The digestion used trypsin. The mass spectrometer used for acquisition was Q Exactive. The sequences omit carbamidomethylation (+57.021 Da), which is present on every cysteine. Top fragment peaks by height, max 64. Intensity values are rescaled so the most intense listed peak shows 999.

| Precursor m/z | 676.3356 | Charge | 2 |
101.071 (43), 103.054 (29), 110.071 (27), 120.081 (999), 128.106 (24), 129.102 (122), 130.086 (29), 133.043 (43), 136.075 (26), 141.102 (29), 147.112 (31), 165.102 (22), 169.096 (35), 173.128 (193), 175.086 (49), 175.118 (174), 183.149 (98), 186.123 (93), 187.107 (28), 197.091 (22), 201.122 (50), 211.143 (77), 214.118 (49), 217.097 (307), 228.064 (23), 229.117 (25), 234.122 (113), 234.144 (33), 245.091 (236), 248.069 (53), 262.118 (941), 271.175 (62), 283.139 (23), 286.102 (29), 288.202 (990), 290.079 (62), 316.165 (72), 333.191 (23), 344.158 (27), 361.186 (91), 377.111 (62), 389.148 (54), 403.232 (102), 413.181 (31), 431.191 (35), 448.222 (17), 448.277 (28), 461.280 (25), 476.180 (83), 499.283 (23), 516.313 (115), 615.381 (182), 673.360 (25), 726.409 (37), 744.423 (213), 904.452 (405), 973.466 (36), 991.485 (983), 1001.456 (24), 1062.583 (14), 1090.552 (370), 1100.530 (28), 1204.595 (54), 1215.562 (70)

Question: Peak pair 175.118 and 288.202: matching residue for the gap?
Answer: Spacing 113.084 -> leucine or isoleucine (L/I), residue mass 113.084.

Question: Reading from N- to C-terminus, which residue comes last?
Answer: R (arginine).

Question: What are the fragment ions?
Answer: 175.118 is y1 +R, 288.202 is y2 +L, 403.232 is y3 +D, 516.313 is y4 +I, 615.381 is y5 +V, 744.423 is y6 +E, 904.452 is y7 +C, 991.485 is y8 +S, 1090.552 is y9 +V, 1204.595 is y10 +N, 262.118 is b2 +FN, 361.186 is b3 +V, 448.222 is b4 +S, 271.175 is y2-NH3, 499.283 is y4-NH3, 726.409 is y6-H2O, 973.466 is y8-H2O, 245.091 is b2-NH3, 344.158 is b3-NH3, 431.191 is b4-NH3, 234.122 is a2, 333.191 is a3, 169.096 is VS-H2O internal, 186.123 is NV-CO internal, 187.107 is VS internal, 201.122 is EV-CO internal, 214.118 is NV internal, 229.117 is EV internal, 248.069 is SC internal, 290.079 is CE internal, 377.111 is SCE internal, 389.148 is CEV internal, 476.180 is VSCE internal, 120.081 is immonium F, 133.043 is immonium C(cam)

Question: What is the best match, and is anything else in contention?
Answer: FNVSCEVIDLR
Confidence: 99%

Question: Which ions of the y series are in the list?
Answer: y1, y2, y3, y4, y5, y6, y7, y8, y9 and y10.

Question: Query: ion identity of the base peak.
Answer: Peak m/z 120.081 -> immonium F: the immonium ion of phenylalanine.

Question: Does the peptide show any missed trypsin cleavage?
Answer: No, none.